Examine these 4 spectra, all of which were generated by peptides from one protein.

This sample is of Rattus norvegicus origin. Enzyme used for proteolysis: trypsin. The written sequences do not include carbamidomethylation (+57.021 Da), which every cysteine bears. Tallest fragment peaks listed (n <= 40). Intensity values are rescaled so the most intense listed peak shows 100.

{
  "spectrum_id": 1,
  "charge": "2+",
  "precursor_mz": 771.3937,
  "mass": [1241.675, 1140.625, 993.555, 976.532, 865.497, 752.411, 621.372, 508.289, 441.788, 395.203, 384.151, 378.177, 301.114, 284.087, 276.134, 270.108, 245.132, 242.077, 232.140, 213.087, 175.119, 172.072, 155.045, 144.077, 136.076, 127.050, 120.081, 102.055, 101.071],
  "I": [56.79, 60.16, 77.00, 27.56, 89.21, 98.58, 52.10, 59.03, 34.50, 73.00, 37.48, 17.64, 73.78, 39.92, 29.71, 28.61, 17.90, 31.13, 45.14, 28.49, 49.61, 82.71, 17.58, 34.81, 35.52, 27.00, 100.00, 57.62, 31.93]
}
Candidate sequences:
#1 NGETFQLMLLYGR	0.99
Fragment assignments:
| m/z | ion |
|---|---|
| 175.12 | y1 |
| 232.14 | y2 |
| 395.20 | y3 |
| 508.29 | y4 |
| 621.37 | y5 |
| 752.41 | y6 |
| 865.50 | y7 |
| 993.56 | y8 |
| 1140.63 | y9 |
| 1241.68 | y10 |
| 172.07 | b2 |
| 301.11 | b3 |
| 378.18 | y3-NH3 |
| 976.53 | y8-NH3 |
| 155.05 | b2-NH3 |
| 284.09 | b3-NH3 |
| 384.15 | b4-H2O |
| 144.08 | a2 |
| 245.13 | internal-LM |
| 276.13 | internal-FQ |
| 101.07 | Q immonium |
| 102.06 | E immonium |
| 120.08 | F immonium |
| 136.08 | Y immonium |

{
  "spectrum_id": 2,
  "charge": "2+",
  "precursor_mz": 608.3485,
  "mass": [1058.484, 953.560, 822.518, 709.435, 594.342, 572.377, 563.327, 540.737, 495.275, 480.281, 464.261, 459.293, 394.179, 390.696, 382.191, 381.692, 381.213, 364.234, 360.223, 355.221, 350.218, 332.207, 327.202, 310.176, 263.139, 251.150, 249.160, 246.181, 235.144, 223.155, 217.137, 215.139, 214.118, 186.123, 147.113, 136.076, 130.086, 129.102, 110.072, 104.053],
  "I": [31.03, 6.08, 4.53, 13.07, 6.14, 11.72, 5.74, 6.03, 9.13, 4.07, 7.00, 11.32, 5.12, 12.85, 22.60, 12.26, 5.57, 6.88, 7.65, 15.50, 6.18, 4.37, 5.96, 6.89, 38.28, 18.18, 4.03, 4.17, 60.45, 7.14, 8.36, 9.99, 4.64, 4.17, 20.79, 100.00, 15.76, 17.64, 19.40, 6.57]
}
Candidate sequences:
#1 YVMIHLVNVK	0.99
Fragment assignments:
| m/z | ion |
|---|---|
| 147.11 | y1 |
| 246.18 | y2 |
| 360.22 | y3 |
| 459.29 | y4 |
| 572.38 | y5 |
| 709.44 | y6 |
| 355.22 | y6^2+ |
| 822.52 | y7 |
| 953.56 | y8 |
| 263.14 | b2 |
| 394.18 | b3 |
| 129.10 | y1-H2O |
| 130.09 | y1-NH3 |
| 235.14 | a2 |
| 186.12 | internal-VN-CO |
| 214.12 | internal-VN |
| 223.16 | internal-IH-CO |
| 251.15 | internal-IH |
| 327.20 | internal-LVN |
| 350.22 | internal-HLV |
| 364.23 | internal-IHL |
| 382.19 | internal-MIH |
| 464.26 | internal-HLVN |
| 495.28 | internal-MIHL |
| 104.05 | M immonium |
| 110.07 | H immonium |
| 136.08 | Y immonium |

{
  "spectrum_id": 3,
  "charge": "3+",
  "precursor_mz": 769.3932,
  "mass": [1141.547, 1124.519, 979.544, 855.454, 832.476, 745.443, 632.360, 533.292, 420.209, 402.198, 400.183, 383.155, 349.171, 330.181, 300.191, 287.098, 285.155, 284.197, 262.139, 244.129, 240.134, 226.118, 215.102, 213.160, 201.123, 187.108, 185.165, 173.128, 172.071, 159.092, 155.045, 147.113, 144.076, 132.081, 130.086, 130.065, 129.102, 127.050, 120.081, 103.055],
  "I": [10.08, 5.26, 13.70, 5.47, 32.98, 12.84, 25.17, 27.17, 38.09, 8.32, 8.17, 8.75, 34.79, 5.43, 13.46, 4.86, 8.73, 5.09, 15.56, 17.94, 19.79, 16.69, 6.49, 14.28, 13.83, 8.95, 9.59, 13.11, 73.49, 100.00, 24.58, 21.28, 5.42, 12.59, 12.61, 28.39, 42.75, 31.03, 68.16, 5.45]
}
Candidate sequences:
#1 GNLDVDKLNGDWFSIVLASDK	0.99
Fragment assignments:
| m/z | ion |
|---|---|
| 147.11 | y1 |
| 262.14 | y2 |
| 349.17 | y3 |
| 420.21 | y4 |
| 533.29 | y5 |
| 632.36 | y6 |
| 745.44 | y7 |
| 832.48 | y8 |
| 979.54 | y9 |
| 172.07 | b2 |
| 285.16 | b3 |
| 400.18 | b4 |
| 855.45 | b8 |
| 1141.55 | b11 |
| 129.10 | y1-H2O |
| 130.09 | y1-NH3 |
| 244.13 | y2-H2O |
| 402.20 | y4-H2O |
| 155.05 | b2-NH3 |
| 383.16 | b4-NH3 |
| 1124.52 | b11-NH3 |
| 144.08 | a2 |
| 173.13 | internal-SI-CO |
| 185.17 | internal-IV-CO |
| 187.11 | internal-DV-CO |
| 201.12 | internal-SI |
| 213.16 | internal-IV |
| 215.10 | internal-DV |
| 284.20 | internal-VLA |
| 287.10 | internal-NGD |
| 300.19 | internal-SIV |
| 120.08 | F immonium |
| 159.09 | W immonium |

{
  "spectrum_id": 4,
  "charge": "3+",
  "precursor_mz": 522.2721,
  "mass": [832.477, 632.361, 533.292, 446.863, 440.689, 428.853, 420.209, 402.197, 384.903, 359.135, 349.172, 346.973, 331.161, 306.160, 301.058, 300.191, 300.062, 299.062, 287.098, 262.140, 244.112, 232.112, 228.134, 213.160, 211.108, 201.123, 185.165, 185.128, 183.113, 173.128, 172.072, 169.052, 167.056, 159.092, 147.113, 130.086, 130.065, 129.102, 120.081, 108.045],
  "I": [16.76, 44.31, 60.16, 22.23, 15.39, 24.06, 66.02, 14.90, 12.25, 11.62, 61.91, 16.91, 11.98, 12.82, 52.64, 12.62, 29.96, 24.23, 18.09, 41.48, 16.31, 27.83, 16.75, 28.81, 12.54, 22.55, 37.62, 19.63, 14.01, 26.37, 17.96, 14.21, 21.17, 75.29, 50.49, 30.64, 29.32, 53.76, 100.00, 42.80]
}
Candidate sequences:
#1 LNGDWFSIVLASDK	0.99
Fragment assignments:
| m/z | ion |
|---|---|
| 147.11 | y1 |
| 262.14 | y2 |
| 349.17 | y3 |
| 420.21 | y4 |
| 533.29 | y5 |
| 632.36 | y6 |
| 832.48 | y8 |
| 228.13 | b2 |
| 129.10 | y1-H2O |
| 130.09 | y1-NH3 |
| 331.16 | y3-H2O |
| 402.20 | y4-H2O |
| 211.11 | b2-NH3 |
| 172.07 | internal-NG |
| 173.13 | internal-SI-CO |
| 183.11 | internal-SI-H2O |
| 185.13 | internal-LA |
| 185.17 | internal-IV-CO |
| 201.12 | internal-SI |
| 213.16 | internal-IV |
| 287.10 | internal-NGD |
| 300.19 | internal-SIV |
| 359.14 | internal-GDW |
| 120.08 | F immonium |
| 159.09 | W immonium |

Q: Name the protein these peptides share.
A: RCG31930 (Mup4, A0A8I6A4R9).

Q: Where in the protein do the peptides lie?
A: GNLDVDKLNGDWFSIVLASDK (27-47), LNGDWFSIVLASDK (34-47), YVMIHLVNVK (119-128), NGETFQLMLLYGR (129-141).

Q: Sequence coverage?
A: Coverage: 44 of 181 residues, 24%.